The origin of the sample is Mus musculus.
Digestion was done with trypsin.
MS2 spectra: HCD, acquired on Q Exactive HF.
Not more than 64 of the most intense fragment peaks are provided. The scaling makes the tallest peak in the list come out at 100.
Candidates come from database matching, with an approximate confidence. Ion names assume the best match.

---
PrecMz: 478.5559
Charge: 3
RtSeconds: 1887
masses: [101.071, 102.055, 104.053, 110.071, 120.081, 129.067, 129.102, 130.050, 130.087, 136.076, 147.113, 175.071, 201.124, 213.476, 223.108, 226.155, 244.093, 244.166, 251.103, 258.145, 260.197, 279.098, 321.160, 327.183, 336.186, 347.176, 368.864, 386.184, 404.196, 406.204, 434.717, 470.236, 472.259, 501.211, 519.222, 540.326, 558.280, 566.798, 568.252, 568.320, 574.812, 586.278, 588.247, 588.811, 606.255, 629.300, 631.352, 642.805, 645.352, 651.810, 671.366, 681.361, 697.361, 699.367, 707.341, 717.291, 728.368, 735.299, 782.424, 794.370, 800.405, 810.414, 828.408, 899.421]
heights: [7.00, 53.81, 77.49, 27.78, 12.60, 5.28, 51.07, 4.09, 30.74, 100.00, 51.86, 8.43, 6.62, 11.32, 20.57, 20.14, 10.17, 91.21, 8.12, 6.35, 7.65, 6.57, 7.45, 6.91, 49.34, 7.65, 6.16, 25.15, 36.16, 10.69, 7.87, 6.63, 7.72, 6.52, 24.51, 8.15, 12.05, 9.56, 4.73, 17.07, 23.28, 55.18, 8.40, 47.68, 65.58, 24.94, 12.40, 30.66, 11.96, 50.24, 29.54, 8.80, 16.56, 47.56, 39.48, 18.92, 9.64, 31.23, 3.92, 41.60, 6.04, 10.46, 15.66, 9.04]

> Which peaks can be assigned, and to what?
y2 = 244.166; Imm-M = 104.053; y6 = 606.255; b6 = 586.278; Imm-E = 102.055; y1 = 147.113; y1-H2O = 129.102; y13++ = 651.810; b7 = 699.367; y4 = 404.196; y7 = 735.299; y1-NH3 = 130.087; y13-H2O++ = 642.805; a7 = 671.366; y4-H2O = 386.184; y5 = 519.222; y2-H2O = 226.155; y7-H2O = 717.291; internal PRGGSL = 568.320; b8 = 828.408; a6 = 558.280; y6-H2O = 588.247; y3 = 347.176; internal SL = 201.124; y5-H2O = 501.211; internal GSL = 258.145; a8 = 800.405

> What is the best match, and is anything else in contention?
MPRGGSLESDGCPK, 0.99

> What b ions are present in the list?
b6, b7 and b8.

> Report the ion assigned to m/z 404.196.
The peak at m/z 404.196 belongs to y4, i.e. the last 4 residues (GCPK), charge 1+.

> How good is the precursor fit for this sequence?
The computed m/z is 478.5552; the error is therefore +1.4 ppm.

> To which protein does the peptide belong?
Methyl-CpG-binding protein 2 (Mecp2, Q9Z2D6), residues 416 to 429.